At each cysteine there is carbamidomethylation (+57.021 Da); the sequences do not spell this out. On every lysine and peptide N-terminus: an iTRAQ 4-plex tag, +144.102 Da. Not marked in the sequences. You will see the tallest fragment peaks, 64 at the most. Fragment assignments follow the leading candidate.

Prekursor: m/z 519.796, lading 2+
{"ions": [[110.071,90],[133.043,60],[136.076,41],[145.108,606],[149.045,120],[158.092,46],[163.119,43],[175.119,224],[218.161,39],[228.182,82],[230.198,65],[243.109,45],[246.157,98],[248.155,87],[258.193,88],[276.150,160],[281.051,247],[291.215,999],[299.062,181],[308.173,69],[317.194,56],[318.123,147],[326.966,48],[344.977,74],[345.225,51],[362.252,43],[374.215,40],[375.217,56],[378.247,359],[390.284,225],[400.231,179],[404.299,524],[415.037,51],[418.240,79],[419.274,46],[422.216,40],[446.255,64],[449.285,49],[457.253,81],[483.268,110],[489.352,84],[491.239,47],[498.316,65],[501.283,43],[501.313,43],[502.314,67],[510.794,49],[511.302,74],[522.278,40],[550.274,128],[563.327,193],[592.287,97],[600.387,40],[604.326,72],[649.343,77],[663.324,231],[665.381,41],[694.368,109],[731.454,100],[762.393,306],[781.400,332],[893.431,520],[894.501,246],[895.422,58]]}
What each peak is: 291.215 y1; 378.247 y2; 563.327 y4; 694.368 y5; 781.400 y6; 258.193 b1; 345.225 b2; 230.198 a1; 510.794 precursor-H2O(2+); 145.108 intact tag
Sequence: LSMGQSK (99%)
Mods: only the fixed ones; Molecular formula: C38[13C]6H79N11[15N]2O13S; Share of listed intensity explained: 33%; Cleavages seen: 5 of 6; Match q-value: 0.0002; Taxon: Mus musculus; Order not shown by the fragments: G4-Q5

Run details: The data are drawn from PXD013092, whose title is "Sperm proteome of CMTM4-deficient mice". This one is from Mus musculus. Sample details: material: sperm; itraq mix: Cmtm4 knockout and wild type. Cleavage enzyme: trypsin. The experiment used Q Exactive as its mass spectrometer.